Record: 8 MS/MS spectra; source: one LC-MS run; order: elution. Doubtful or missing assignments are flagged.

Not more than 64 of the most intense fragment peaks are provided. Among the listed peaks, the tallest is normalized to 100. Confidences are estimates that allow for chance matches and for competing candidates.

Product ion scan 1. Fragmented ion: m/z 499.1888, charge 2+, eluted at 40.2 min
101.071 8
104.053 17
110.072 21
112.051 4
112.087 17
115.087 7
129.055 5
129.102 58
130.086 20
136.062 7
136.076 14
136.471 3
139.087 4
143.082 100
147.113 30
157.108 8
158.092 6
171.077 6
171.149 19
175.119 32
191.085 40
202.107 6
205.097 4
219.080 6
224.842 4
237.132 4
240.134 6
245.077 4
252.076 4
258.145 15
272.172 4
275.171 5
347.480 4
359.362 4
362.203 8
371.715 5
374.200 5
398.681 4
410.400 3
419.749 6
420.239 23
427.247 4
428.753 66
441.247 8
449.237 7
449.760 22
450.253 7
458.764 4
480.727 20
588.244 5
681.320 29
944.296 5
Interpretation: SMS[+79.9663]YSSQK (0.98)
What each peak is:
101.071	imm(Q)
104.053	imm(M)
129.102	y1-H2O+
130.086	y1-NH3+
136.076	imm(Y)
147.113	y1+
191.085	a2+
219.080	b2+
258.145	y2-NH3+
275.171	y2+
362.203	y3+
449.237	y4+
681.320	y6-H3PO4+

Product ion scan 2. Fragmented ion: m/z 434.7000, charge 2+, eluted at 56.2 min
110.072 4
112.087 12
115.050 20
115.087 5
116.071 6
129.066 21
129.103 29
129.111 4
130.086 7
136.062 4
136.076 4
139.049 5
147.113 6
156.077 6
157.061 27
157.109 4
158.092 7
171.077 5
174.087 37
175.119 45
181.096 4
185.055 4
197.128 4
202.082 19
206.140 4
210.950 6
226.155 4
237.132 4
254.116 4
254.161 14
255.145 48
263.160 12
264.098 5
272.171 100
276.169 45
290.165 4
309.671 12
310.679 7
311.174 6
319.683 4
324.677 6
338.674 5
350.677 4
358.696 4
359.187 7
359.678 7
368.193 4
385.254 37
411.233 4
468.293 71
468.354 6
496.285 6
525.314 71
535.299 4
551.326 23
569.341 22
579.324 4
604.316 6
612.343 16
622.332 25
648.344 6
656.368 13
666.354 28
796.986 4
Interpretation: NSTT[+79.9663]LPR (0.90); NST[+79.9663]TLPR (0.10)
What each peak is (best match):
112.087	imm(R-NH3)
157.109	y1-H2O+
158.092	y1-NH3+
174.087	a2+
175.119	y1+
185.055	b2-NH3+
202.082	b2+
254.161	y2-H2O+
255.145	y2-NH3+
272.171	y2+
385.254	y3+
468.293	y4-H3PO4+
569.341	y5-H3PO4+
656.368	y6-H3PO4+

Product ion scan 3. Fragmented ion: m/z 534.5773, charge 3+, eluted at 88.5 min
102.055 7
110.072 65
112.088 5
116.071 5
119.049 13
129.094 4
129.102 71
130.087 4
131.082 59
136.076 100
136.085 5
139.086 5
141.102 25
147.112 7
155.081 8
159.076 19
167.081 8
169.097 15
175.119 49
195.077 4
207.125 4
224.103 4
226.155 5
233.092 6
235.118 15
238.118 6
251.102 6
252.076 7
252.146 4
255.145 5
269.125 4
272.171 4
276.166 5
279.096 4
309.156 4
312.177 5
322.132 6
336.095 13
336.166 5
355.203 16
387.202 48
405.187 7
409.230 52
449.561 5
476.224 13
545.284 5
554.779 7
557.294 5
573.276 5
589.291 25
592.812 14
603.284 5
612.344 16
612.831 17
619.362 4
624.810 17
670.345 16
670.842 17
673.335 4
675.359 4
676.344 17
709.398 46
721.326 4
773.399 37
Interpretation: SAPAS[+79.9663]PTHPGLM[+15.9949]SPR (0.95)
What each peak is:
110.072	imm(H)
112.088	imm(R-NH3)
131.082	a2+
159.076	b2+
175.119	y1+
238.118	b3-H2O+
255.145	y2-NH3+
272.171	y2+
309.156	b4-H2O+
336.095	int PAS[+79.9663]
336.166	int PTH
355.203	y7-CH4SO++
387.202	y7++
554.779	y10++
573.276	b12-H3PO4++
589.291	y11-H3PO4++
612.344	y6-CH4SO+
624.810	y12-H3PO4++
673.335	y13-H3PO4++
676.344	y6+
709.398	y7-CH4SO+
773.399	y7+

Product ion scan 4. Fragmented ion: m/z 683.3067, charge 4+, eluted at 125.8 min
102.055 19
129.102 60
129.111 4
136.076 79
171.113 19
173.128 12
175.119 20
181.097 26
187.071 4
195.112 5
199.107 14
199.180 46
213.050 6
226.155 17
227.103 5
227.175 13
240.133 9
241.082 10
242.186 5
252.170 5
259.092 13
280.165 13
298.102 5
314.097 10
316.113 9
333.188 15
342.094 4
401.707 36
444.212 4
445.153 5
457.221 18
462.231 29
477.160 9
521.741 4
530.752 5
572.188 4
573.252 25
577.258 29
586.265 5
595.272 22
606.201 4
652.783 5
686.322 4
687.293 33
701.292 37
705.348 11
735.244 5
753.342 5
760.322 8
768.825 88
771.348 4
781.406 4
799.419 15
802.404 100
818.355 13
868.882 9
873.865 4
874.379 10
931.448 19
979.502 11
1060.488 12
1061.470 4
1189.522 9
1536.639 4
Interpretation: LLKEGEEPTVYS[+79.9663]DEEEPKDESAR (0.99)
What each peak is:
102.055	imm(E)
136.076	imm(Y)
171.113	int PT-CO
175.119	y1+
181.097	int PT-H2O
187.071	int EG
199.107	int PT
199.180	a2+
226.155	int PK
227.103	int EP
227.175	b2+
241.082	int EE-H2O
242.186	int LK
259.092	int EE
298.102	int EGE-H2O
316.113	int EGE
333.188	y3+
401.707	y7++
444.212	int KEGE
445.153	int EGEE
457.221	y8-H2O++
462.231	y4+
521.741	y9-H2O++
530.752	y9++
577.258	y5+
586.265	y10-H2O++
595.272	y10++
652.783	y11++
687.293	y12-H3PO4++
705.348	y6+
768.825	y13-H3PO4++
771.348	b13++
781.406	b7-H2O+
799.419	b7+
802.404	y7+
818.355	y14-H3PO4++
868.882	y15-H3PO4++
931.448	y8+
979.502	b9-H2O+
1060.488	y9+
1189.522	y10+
1536.639	y13-H3PO4+

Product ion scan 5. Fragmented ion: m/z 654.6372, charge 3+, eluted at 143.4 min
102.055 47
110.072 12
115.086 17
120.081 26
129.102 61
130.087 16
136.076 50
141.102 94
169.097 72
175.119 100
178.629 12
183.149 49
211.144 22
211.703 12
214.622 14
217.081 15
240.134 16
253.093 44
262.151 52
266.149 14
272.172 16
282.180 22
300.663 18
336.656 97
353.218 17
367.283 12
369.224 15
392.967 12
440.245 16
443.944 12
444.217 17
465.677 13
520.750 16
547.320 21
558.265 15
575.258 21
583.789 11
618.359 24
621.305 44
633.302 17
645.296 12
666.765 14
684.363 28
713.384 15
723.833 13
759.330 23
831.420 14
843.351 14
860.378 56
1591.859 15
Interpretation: APPAPLAASEVTNSNS[+79.9663]AER (0.95)
What each peak is:
102.055	imm(E)
141.102	a2+
169.097	b2+
175.119	y1+
266.149	b3+
282.180	int APL
353.218	int APLA
444.217	y4-H3PO4+
547.320	b6+
558.265	y5-H3PO4+
618.359	b7+
645.296	y6-H3PO4+
759.330	y7-H3PO4+
860.378	y8-H3PO4+

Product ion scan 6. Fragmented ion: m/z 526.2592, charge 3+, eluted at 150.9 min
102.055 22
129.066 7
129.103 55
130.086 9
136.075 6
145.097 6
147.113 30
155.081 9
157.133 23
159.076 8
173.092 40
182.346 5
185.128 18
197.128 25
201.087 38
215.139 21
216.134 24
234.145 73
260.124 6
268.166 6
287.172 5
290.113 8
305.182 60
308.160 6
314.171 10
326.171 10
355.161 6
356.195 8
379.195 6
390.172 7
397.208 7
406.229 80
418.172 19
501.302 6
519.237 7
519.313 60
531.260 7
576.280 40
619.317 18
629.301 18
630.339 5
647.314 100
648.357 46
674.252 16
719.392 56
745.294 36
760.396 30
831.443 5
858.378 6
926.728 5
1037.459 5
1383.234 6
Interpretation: KTGS[+79.9663]YGALAEITASK (0.75); KT[+79.9663]GSYGALAEITASK (0.20)
What each peak is (best match):
102.055	imm(E)
129.066	int GA
129.103	y1-H2O+
130.086	y1-NH3+
136.075	imm(Y)
145.097	int TA-CO
147.113	y1+
155.081	int TA-H2O
157.133	int AL-CO
159.076	int TG
173.092	int TA
185.128	int AL
197.128	int IT-H2O
201.087	int AE
215.139	int IT
216.134	y2-H2O+
234.145	y2+
260.124	int TAS
287.172	b3+
305.182	y3+
314.171	int LAE
356.195	b4-H3PO4+
406.229	y4+
501.302	y5-H2O+
519.313	y5+
576.280	b6-H3PO4+
630.339	y6-H2O+
647.314	b7-H3PO4+
648.357	y6+
674.252	b6+
719.392	y7+
745.294	b7+
760.396	b8-H3PO4+
831.443	b9-H3PO4+
858.378	b8+

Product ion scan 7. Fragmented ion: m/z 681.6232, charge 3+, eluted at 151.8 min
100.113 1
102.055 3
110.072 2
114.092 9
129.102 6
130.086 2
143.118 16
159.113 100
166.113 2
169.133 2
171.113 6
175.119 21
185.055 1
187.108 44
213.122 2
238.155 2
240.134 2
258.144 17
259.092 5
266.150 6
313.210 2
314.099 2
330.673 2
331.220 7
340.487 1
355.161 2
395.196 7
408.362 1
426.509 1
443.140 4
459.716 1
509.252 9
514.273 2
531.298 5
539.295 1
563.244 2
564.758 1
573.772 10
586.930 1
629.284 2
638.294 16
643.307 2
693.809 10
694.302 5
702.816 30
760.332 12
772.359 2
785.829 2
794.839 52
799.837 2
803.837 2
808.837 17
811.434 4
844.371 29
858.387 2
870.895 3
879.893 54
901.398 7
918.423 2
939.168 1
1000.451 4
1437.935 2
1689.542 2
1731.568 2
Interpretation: SVAVS[+79.9663]DEEEVEEEAERR (0.99)
What each peak is:
102.055	imm(E)
143.118	int VA-CO
159.113	a2+
166.113	y2++
171.113	int VA
175.119	y1+
187.108	b2+
240.134	b3-H2O+
258.144	b3+
259.092	int EE
266.150	y4++
313.210	y2-H2O+
330.673	y5++
331.220	y2+
395.196	y6++
459.716	y7++
509.252	y8++
514.273	y4-NH3+
531.298	y4+
573.772	y9++
629.284	y10-H2O++
638.294	y10++
693.809	y11-H2O++
694.302	y11-NH3++
702.816	y11++
760.332	y12++
772.359	y6-NH3+
794.839	y13-H3PO4++
844.371	y14-H3PO4++
879.893	y15-H3PO4++
901.398	y7-NH3+
918.423	y7+

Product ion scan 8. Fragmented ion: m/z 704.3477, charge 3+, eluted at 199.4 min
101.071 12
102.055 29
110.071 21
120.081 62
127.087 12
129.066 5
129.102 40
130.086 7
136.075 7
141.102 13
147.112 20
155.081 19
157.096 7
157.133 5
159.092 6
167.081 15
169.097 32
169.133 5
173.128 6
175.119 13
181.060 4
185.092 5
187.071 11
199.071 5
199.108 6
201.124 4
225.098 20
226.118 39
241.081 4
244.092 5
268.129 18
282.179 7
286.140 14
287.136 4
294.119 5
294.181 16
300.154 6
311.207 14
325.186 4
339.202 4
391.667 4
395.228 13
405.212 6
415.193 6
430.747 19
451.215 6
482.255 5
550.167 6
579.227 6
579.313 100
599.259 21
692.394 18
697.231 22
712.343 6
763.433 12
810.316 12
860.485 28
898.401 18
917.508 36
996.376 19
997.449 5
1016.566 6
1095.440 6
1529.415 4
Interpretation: SHS[+79.9663]TGFIEGVVGPALPSTFK (0.85); SHST[+79.9663]GFIEGVVGPALPSTFK (0.10)
What each peak is (best match):
102.055	imm(E)
110.071	imm(H)
120.081	imm(F)
127.087	int GP-CO
129.102	y1-H2O+
130.086	y1-NH3+
141.102	int PA-CO
147.112	y1+
155.081	int GP
157.096	int GV
167.081	int PS-H2O
169.097	int PA
185.092	int PS
187.071	int EG
225.098	b2+
226.118	int GPA
268.129	int EGV-H2O
282.179	int PAL
286.140	int EGV
294.119	b3-H3PO4+
294.181	y2+
300.154	int IEG
325.186	int VGPA
339.202	int GPAL
395.228	y3+
430.747	y8++
482.255	y4+
550.167	b5+
579.313	y5+
599.259	b6-H3PO4+
692.394	y6+
697.231	b6+
712.343	b7-H3PO4+
763.433	y7+
810.316	b7+
860.485	y8+
898.401	b9-H3PO4+
917.508	y9+
996.376	b9+
1016.566	y10+
1095.440	b10+

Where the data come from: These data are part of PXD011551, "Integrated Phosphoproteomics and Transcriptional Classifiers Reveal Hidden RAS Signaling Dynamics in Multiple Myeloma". Organism: Homo sapiens. Proteolysis: trypsin. Setup: Q Exactive Plus, HCD.